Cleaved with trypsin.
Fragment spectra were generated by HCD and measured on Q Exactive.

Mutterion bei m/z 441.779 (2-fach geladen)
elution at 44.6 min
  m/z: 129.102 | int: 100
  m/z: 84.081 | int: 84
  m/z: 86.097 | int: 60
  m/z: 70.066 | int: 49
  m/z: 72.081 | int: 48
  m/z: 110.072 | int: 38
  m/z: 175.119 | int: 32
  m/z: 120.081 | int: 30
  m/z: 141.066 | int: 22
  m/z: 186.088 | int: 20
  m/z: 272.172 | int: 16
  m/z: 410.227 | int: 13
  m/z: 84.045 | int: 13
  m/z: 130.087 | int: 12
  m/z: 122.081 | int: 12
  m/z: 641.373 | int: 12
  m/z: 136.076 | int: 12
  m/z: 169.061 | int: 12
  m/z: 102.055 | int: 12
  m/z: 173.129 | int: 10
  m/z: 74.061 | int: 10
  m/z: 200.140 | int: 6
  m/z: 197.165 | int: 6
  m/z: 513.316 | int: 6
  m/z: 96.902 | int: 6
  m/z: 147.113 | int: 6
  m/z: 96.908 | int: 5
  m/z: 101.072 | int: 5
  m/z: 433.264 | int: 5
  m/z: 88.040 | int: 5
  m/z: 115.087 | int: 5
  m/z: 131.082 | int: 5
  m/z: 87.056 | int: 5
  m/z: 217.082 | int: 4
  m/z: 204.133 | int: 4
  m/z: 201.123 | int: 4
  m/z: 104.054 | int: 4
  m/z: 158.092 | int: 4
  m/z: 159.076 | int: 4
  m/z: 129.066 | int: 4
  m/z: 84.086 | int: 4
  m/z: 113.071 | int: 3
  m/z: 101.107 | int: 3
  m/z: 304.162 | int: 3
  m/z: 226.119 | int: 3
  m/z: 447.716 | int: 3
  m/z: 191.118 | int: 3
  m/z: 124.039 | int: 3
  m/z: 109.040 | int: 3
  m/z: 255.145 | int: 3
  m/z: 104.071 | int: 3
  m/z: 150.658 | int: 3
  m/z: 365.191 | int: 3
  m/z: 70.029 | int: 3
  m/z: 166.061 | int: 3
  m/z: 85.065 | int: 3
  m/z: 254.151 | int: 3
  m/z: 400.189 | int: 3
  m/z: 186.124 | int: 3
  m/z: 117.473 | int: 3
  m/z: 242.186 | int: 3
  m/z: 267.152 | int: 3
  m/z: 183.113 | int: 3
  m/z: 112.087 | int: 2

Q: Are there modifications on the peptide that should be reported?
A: Nope.

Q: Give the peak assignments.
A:
immonium K-NH3 84.081
immonium L/I 86.097
immonium P 70.066
y(1)+ 175.119
y(2)+ 272.172
immonium Q-NH3 84.045
y(5)+ 641.373
y(4)+ 513.316
immonium Q 101.072
precursor-NH3++ 433.264
y(1)-NH3+ 158.092
a(1)+ 101.107
y(2)-NH3+ 255.145
b(2)+ 242.186
immonium R-NH3 112.087

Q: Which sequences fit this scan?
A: KLQQLPR (probable, 85%) / KIQQLPR (outside chance, 10%)
Mass alone cannot separate the I and L versions.

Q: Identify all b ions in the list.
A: b2.

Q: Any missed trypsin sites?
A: No cut occurred after K1, so the count is 1.

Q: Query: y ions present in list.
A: y1, y2, y4 and y5.